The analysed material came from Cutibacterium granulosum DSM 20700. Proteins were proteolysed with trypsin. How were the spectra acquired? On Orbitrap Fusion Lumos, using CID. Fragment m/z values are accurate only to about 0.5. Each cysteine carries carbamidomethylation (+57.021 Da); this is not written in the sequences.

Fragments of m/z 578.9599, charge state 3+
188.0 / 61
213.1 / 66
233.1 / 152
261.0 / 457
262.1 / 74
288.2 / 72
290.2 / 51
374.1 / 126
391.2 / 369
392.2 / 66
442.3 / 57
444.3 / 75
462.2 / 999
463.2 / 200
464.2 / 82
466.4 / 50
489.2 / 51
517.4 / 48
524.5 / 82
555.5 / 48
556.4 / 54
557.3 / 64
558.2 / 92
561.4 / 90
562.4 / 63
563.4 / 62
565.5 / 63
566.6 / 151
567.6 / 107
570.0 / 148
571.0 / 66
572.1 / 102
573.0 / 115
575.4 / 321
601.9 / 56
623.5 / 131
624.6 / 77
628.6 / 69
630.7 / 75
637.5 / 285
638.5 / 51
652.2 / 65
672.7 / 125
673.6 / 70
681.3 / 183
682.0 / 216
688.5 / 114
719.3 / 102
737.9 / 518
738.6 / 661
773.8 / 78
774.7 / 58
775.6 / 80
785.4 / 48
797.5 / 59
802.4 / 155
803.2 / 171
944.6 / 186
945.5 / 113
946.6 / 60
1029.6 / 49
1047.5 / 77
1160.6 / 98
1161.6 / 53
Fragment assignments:
290.2: y2+
391.2: y3+
462.2: y4+
575.4: y5+
288.2: y5++
688.5: y6+
775.6: y7+
566.6: y10++
681.3: y12++
737.9: y13++
802.4: y14++
261.0: b2+
489.2: b4+
719.3: b6+
1047.5: b9+
524.5: b9++
1160.6: b10+
637.5: b11++
444.3: y4-H2O+
1029.6: b9-H2O+
233.1: a2+
374.1: b3+ or y3-NH3+
573.0: precursor-H2O+++
392.2: y3+ isotope
463.2: y4+ isotope
1161.6: b10+ isotope
Best candidate: MEIDDDKLSLLATDR 99%
Modifications: none
Chemical formula: C72H123N19O28S
Calculated mass: 1733.8506 Da
Mass error: +4.2 ppm
Explained intensity: 57%
Cleavages seen: 12 of 14
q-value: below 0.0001
Residues the ladder does not order: K7-L8, D14-R15